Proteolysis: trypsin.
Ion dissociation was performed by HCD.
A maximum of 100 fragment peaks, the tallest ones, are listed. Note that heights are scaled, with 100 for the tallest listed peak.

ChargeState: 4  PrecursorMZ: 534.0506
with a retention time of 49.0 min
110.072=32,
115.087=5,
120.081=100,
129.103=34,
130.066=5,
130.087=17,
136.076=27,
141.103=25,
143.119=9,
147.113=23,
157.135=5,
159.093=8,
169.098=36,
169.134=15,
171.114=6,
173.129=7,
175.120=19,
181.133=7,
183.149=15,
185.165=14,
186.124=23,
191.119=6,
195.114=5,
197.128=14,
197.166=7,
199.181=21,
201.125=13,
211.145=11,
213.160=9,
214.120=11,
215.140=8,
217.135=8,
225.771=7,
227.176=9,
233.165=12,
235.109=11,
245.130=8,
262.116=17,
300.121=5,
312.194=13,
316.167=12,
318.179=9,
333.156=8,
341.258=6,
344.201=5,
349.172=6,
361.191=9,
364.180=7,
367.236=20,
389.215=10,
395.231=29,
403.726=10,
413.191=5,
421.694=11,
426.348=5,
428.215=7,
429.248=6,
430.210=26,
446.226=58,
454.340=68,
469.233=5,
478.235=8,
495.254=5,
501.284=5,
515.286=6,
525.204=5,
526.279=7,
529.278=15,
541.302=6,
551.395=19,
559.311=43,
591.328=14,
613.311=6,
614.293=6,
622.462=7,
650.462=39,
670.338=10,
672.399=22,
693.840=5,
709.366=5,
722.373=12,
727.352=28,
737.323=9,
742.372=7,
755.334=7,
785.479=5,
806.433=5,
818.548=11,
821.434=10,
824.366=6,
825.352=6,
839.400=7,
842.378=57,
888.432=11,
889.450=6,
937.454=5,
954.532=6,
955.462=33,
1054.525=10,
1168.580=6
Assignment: KLVLPVPAFNVIN(deam)GGSHAGNK
ID confidence: confident, 99%
Other possibilities: none close
Mods: deamidation on N13; Chemical formula: C97H157N27O27; Cleavages seen: 17 of 20; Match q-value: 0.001; Observed mass: 2132.173 Da; Residues whose order the peaks leave open: K1-V3, G19-N20
Marked peaks:
147.113	y1
318.179	y3
389.215	y4
195.114	y4^2
526.279	y5
613.311	y6
670.338	y7
727.352	y8
364.180	y8^2
842.378	y9
421.694	y9^2
955.462	y10
478.235	y10^2
1054.525	y11
1168.580	y12
693.840	y14^2
742.372	y15^2
495.254	y15^3
341.258	b3
454.340	b4
551.395	b5
650.462	b6
818.548	b8
129.103	y1-H2O
130.087	y1-NH3
824.366	y9-H2O
825.352	y9-NH3
937.454	y10-H2O
469.233	y10-H2O^2
426.348	a4
316.167	int(PAF)
333.156	int(AFN)
361.191	int(FNV)
430.210	int(PAFN)
529.278	int(PAFNV)
110.072	imm H
120.081	imm F